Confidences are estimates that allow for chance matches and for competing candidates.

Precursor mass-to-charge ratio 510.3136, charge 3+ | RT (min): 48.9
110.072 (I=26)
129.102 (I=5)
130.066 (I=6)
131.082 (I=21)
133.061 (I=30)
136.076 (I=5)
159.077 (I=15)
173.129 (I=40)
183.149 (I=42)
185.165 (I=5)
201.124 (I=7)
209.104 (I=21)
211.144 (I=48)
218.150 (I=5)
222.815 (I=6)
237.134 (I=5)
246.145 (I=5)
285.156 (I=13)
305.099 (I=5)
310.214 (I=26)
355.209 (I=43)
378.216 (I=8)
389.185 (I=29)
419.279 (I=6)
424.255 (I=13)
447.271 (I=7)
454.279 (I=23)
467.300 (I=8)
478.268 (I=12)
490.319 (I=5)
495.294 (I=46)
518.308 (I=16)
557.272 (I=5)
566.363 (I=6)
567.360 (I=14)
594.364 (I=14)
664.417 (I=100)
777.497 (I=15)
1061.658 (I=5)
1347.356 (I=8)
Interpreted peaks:
  218.150 y(2)
  355.209 y(3)
  454.279 y(4)
  567.360 y(5)
  664.417 y(6)
  777.497 y(7)
  1061.658 y(10)
  159.077 b(2)
  129.102 y(1)-18
  201.124 y(2)-17
  131.082 a(2)
  285.156 internal VNA
  310.214 internal PLV
  424.255 internal PLVN
  447.271 internal PLVH
  495.294 internal PLVNA
  518.308 internal PLVHA
  594.364 internal PLVNAV
  110.072 immonium H
Likeliest peptide: ASPLVNAVIPLVHAK
Chance of being right: 0.99
Theoretical neutral mass: 1527.9137 Da
Precursor error: +3.4 ppm
Backbone bonds with an ion: 8 of 14
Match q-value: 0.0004
Protein's organism: Sordaria macrospora
Neutral mass: 1527.919 Da
Order not fixed by the main ion series: A1-S2, P3-V5, N6-V8, A14-K15

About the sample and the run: The biological source of the sample is Sordaria macrospora. Sample conditions: genotype: wild type; medium: SWG medium. The proteins had been digested by trypsin. MS/MS on Q Exactive HF, fragmentation by HCD.